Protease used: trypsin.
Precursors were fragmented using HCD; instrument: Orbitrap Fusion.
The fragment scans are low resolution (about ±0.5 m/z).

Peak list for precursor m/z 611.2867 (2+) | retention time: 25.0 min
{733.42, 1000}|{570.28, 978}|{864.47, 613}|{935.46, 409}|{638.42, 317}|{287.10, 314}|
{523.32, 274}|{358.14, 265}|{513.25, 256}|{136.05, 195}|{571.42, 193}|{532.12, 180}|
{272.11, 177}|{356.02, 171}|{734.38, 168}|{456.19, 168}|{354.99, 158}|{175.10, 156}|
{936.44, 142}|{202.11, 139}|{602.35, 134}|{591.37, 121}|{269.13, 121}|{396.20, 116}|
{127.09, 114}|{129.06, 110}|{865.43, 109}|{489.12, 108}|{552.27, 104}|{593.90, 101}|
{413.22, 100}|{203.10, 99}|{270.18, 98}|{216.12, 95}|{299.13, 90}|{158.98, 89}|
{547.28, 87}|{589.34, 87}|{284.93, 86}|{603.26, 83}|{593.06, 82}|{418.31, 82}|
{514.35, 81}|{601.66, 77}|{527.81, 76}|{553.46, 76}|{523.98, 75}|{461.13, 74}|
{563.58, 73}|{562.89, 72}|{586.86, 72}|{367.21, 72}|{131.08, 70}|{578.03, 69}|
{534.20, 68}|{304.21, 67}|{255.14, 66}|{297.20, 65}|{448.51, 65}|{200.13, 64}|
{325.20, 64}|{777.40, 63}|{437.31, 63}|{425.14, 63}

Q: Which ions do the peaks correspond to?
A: 131.08 = a(2), 136.05 = immonium Y, 158.98 = b(2), 175.10 = y(1), 255.14 = y(2)-NH3, 269.13 = b(3)-H2O, 272.11 = y(2), 287.10 = b(3), 358.14 = b(4), 367.21 = y(7)^2, 456.19 = y(4), 461.13 = a(5), 489.12 = b(5), 513.25 = y(5), 514.35 = y(5)+i, 552.27 = y(6)-H2O, 570.28 = y(6), 571.42 = y(6)+i, 602.35 = parent-H2O^2, 733.42 = y(7), 734.38 = y(7)+i, 864.47 = y(8), 865.43 = y(8)+i, 935.46 = y(9), 936.44 = y(9)+i

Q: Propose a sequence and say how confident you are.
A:
* ASQAMYGGPSPR [confident]

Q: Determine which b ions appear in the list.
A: b2, b3, b4 and b5.

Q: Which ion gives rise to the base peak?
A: That's y(7) at m/z 733.42, in other words the last 7 residues (YGGPSPR), charge 1+.